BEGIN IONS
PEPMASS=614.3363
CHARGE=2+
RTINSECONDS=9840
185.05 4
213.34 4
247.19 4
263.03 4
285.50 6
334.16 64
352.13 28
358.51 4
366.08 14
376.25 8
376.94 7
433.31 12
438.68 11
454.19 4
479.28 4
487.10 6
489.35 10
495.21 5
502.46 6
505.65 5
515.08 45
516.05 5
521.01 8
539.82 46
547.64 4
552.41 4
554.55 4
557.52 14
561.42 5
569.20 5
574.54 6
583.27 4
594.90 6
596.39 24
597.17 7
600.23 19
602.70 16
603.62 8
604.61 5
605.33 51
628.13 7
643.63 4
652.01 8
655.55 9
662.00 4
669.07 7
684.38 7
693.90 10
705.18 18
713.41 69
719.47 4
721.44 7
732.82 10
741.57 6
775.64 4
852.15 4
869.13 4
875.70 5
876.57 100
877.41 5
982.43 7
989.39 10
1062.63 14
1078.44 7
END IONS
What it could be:
1) [TMT6plex]-SIGLLYWM[Oxidation] | probable
PTMs: a TMT 6/10/11-plex tag on the N-terminus and oxidation on M8
Theoretical neutral mass: 1226.6572 Da
Error: +0.7 ppm
Intensity explained: 49%
Source protein: Small ribosomal subunit protein uS2 (PAPYR_6278, A0ABQ8UFG5)
Position in protein: 481-488
Protein's organism: Paratrimastix pyriformis
Peptide ends: one end was not made by the enzyme
Stretches of unproven order: S1-L4
Peak identities:
334.16 y2-H2O
352.13 y2
515.08 y3
516.05 y3 iso1
600.23 b4
605.33 precursor-H2O++
628.13 y4
713.41 b5
876.57 b6
877.41 b6 iso1
1062.63 b7

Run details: In terms of species, the sample is from Paratrimastix pyriformis. Protease: trypsin. How were the spectra acquired? On Orbitrap Fusion, using CID. MS2 resolution: low (0.5 m/z tolerance).